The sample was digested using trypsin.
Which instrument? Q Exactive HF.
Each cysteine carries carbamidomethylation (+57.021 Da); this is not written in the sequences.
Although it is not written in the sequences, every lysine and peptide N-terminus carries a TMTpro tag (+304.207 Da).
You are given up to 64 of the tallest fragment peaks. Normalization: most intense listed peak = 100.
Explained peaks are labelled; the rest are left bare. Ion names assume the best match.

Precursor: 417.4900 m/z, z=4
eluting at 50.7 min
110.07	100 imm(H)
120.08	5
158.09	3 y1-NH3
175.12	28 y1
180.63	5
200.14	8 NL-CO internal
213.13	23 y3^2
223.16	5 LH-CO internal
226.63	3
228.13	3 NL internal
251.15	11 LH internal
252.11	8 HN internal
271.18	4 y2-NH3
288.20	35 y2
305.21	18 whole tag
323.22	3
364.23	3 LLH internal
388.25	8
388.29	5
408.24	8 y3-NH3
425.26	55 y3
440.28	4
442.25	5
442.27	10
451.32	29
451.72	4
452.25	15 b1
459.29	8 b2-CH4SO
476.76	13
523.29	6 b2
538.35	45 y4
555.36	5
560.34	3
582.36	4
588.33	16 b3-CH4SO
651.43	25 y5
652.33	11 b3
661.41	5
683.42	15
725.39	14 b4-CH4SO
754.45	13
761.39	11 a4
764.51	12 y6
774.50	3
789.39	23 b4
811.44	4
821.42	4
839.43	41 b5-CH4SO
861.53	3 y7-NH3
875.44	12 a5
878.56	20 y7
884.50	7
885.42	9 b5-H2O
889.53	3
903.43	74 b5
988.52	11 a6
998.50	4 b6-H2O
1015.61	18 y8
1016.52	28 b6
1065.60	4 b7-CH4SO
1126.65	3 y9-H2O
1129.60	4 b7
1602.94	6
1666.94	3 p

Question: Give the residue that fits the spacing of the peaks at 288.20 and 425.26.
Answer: The gap amounts to 137.06; the matching residue is histidine (H) at residue mass 137.06.

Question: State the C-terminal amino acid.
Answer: Arginine, symbol R.

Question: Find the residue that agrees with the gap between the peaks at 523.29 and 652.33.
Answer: The step is 129.04; glutamate (E) has residue mass 129.04 and matches it.

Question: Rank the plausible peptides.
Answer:
#1 M(ox)AEHNLLLHLR (99%)

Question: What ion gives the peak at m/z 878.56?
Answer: The ion at m/z 878.56 is y7, corresponding to the last 7 residues (NLLLHLR), charge 1+.